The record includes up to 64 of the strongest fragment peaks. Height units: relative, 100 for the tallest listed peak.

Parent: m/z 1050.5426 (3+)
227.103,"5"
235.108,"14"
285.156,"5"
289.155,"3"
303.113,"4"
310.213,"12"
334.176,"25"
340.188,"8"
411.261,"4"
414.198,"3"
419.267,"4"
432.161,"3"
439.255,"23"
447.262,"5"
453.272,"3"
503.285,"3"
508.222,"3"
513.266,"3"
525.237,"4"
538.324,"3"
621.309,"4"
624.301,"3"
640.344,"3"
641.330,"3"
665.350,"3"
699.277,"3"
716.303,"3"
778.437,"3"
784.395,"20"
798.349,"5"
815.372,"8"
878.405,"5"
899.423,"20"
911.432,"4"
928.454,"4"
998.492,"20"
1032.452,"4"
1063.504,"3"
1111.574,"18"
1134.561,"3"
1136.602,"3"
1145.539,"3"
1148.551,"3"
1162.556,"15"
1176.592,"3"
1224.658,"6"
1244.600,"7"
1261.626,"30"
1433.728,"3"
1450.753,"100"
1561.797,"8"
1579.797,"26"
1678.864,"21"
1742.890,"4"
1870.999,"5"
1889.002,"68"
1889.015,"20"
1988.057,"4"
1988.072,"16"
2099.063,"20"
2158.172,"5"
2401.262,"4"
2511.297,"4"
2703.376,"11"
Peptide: YAVIC[Propionamide]QENGLVPIVEPEILVDGSHDIQK (probable, 90%)
Mods: propionamide on C5
Chemical formula: C140H225N35O45S
Calculated mass: 3148.6115 Da
Error: -1.7 ppm
Explained intensity: 82%
Bond coverage: 19 of 27
Residues whose order the peaks leave open: Y1-A2, G9-L10, P12-I13, P16-E17, G22-S23, D25-K28
Interpreted peaks: internal EP 227.103; b2 235.108; internal NGL 285.156; internal C[Propionamide]Q 303.113; internal LVP 310.213; b3 334.176; internal PEI 340.188; internal ENGL 414.198; a4 419.267; internal PIVE 439.255; b4 447.262; internal PEIL 453.272; y4 503.285; b5 621.309; y5 640.344; internal PIVEPE 665.350; y7 784.395; b7 878.405; y8 899.423; y9 998.492; b9-NH3 1032.452; y10 1111.574; a10 1134.561; b10-NH3 1145.539; b10 1162.556; y11 1224.658; b11-NH3 1244.600; b11 1261.626; y13-NH3 1433.728; y13 1450.753; y14-H2O 1561.797; y14 1579.797; y15 1678.864; y17-H2O 1870.999; y17 1889.002; y18 1988.072; y20 2158.172; y22 2401.262; y23-H2O 2511.297; y24 2703.376

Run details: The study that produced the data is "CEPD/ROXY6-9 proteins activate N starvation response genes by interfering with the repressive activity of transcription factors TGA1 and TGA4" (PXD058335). Taxon: Arabidopsis thaliana. Sample conditions: strain: Col-0; material: root; treatment: biotin 150 µM, 1 h; extract: streptavidin pull-down of biotinylated proteins. The digest was prepared with trypsin. The peptides were measured on Q Exactive HF. Note that fragments of known charge are reported as if singly charged.